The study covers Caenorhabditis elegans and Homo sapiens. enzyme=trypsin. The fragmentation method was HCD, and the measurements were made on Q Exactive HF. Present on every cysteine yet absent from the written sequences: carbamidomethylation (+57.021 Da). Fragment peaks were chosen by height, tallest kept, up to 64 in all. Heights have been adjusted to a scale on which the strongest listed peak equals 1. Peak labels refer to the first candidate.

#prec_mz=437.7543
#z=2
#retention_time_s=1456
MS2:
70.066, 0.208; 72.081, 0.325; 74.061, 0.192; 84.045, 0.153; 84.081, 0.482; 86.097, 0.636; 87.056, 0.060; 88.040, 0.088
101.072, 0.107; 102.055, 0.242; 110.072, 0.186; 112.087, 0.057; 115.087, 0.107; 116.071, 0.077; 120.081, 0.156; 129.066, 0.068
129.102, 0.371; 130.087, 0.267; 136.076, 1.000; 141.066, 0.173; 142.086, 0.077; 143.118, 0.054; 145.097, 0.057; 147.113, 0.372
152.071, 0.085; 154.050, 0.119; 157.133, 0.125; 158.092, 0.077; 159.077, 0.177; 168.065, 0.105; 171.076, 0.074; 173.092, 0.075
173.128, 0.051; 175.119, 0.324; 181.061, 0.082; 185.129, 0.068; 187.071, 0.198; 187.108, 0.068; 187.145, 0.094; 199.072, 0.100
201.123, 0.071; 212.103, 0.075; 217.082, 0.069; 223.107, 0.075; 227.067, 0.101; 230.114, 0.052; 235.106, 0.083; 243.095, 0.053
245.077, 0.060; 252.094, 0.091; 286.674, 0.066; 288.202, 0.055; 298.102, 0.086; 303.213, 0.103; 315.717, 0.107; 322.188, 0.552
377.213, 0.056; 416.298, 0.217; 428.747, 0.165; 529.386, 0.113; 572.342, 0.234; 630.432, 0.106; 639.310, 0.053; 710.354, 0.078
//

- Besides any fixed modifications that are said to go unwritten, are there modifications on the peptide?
  Nope.

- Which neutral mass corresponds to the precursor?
  Result 873.494 Da; calc: (m/z − 1.00728) × 2.

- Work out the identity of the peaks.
  m/z 147.11: y1
m/z 303.21: y2
m/z 416.30: y3
m/z 529.39: y4
m/z 630.43: y5
m/z 315.72: y5^2+
m/z 245.08: b2
m/z 129.10: y1-18
m/z 130.09: y1-17
m/z 227.07: b2-18
m/z 102.06: a1
m/z 217.08: a2
m/z 428.75: p-18^2+
m/z 74.06: T immonium
m/z 84.05: E-18 immonium
m/z 84.08: K-17 immonium
m/z 86.10: L/I immonium
m/z 88.04: D immonium
m/z 112.09: R-17 immonium

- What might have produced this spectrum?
  EDTLLRK - 98%

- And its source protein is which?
  THO complex subunit 7 homolog (thoc-7, Q9U3S3, Caenorhabditis elegans), residues 3 to 9.

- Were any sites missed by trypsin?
  Missed cleavages: 1; C-terminal to R6.

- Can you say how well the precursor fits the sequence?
  The mass error is +2.4 ppm, as the calculated m/z is 437.7533.